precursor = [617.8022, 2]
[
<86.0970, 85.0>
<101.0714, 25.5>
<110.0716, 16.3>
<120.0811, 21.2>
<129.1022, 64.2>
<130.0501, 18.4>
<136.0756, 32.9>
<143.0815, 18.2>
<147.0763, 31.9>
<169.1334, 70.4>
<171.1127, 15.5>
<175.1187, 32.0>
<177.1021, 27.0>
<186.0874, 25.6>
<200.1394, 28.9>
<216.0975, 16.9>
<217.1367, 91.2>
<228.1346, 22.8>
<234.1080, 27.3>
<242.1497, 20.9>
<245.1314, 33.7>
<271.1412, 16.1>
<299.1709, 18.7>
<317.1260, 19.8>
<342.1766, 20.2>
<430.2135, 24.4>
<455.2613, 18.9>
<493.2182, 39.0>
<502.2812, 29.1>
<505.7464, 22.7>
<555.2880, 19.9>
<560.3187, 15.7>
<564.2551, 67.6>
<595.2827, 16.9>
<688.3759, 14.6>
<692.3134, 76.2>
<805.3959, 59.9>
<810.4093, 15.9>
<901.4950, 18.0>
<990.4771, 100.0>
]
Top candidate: LMGQLQAGTC(cam)R
Probability correct: 99%
Formula: C49H87N17O16S2 | Precursor error: -4.8 ppm | Intensity explained: 54% | Backbone bonds with an ion: 6 of 10 | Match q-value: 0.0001 | Observed mass: 1233.590 Da
Peak annotations: 175.12 = y1 | 493.22 = y4 | 564.26 = y5 | 692.31 = y6 | 805.40 = y7 | 990.48 = y9 | 245.13 = b2 | 430.21 = b4 | 217.14 = a2 | 186.09 = internal-GQ | 242.15 = internal-QL | 299.17 = internal-GQL | 317.13 = internal-MGQ | 86.10 = imm L/I | 101.07 = imm Q

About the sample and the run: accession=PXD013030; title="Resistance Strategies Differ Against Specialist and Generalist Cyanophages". The sample: organism: Synechococcus; treatment: uninfected. Proteolytic enzyme: trypsin. The measurements used Q Exactive as the mass spectrometer and HCD for fragmentation.